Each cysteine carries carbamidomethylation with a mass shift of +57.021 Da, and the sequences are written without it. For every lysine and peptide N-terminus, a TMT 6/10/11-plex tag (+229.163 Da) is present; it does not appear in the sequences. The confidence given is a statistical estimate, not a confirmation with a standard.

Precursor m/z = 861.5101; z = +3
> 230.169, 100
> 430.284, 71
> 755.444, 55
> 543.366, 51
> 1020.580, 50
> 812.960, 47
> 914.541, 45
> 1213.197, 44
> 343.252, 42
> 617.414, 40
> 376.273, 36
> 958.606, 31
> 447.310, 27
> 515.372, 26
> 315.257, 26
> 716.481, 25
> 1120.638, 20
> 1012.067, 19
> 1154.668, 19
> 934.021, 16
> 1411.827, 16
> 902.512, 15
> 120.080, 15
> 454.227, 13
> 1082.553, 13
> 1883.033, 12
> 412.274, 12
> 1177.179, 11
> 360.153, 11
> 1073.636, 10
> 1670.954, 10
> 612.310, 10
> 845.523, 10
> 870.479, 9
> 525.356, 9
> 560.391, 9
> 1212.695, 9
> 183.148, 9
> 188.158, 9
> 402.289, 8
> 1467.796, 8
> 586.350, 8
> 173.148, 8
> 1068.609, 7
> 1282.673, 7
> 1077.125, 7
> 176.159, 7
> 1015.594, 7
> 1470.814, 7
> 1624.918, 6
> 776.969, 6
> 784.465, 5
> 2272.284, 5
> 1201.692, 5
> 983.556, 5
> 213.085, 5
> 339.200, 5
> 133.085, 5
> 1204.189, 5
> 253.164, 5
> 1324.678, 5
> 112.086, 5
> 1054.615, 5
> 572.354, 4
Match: LSIPDFLRPLQDLEVGLAK - 0.99
PTMs: only the fixed ones
Error: -6.4 ppm
Intensity explained: 82%
Backbone bonds with an ion: 16 of 18
Assignments: 112.086 = Imm-R-NH3, 120.080 = Imm-F, 213.085 = internal PD, 230.169 = whole tag, 315.257 = a1, 339.200 = internal PLQ, 343.252 = b1, 360.153 = internal PDF, 376.273 = y1, 402.289 = a2, 412.274 = b2-H2O, 430.284 = b2, 447.310 = y2, 454.227 = internal PLQD, 515.372 = a3, 525.356 = b3-H2O, 543.366 = b3, 560.391 = y3, 586.350 = b8 2+, 617.414 = y4, 716.481 = y5, 755.444 = b5, 784.465 = y12 2+, 812.960 = b12 2+, 845.523 = y6, 902.512 = b6, 914.541 = y14 2+, 934.021 = b14 2+, 958.606 = y7, 983.556 = b15 2+, 1012.067 = b16 2+, 1015.594 = b7, 1020.580 = y16 2+, 1068.609 = b17 2+, 1073.636 = y8, 1077.125 = y17 2+, 1120.638 = y18 2+, 1154.668 = b8-NH3, 1201.692 = y9, 1411.827 = y11, 1624.918 = b12

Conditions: Proteins were subjected to digestion with trypsin. Fragmentation | HCD.